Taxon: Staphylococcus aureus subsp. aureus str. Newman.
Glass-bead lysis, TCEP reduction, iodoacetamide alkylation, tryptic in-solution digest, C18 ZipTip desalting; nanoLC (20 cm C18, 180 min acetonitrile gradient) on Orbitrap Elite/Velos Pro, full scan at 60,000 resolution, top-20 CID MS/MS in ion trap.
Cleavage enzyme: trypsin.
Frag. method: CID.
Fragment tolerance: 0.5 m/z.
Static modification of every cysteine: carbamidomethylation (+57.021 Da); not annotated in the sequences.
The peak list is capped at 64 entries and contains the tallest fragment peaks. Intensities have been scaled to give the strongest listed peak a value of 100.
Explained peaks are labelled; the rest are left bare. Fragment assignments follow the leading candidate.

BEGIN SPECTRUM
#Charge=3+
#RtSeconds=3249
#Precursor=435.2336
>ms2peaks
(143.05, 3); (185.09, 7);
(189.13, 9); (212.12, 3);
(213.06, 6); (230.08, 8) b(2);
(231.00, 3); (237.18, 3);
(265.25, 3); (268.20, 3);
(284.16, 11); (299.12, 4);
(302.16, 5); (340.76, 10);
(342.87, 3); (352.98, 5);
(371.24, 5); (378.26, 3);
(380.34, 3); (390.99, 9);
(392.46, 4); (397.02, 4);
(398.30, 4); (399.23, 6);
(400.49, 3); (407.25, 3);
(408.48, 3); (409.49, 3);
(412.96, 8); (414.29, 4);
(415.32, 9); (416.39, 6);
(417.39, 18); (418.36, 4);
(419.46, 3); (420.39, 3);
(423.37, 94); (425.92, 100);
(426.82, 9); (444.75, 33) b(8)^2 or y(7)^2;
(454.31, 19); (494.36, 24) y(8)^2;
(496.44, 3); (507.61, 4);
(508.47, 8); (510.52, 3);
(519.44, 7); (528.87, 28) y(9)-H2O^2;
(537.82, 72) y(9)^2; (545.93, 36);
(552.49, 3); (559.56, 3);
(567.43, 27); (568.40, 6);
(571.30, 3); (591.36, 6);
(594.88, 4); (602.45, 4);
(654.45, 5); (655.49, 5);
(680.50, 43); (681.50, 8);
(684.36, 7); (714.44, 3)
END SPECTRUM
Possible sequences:
1. DNSVETIELKR (confidence 0.99)
Precursor mass error: +0.8 ppm | Matched intensity: 22% | Bond coverage: 2 of 10 | Observed mass: 1302.679 Da | Order taken from the database: D1-N2, V4-R11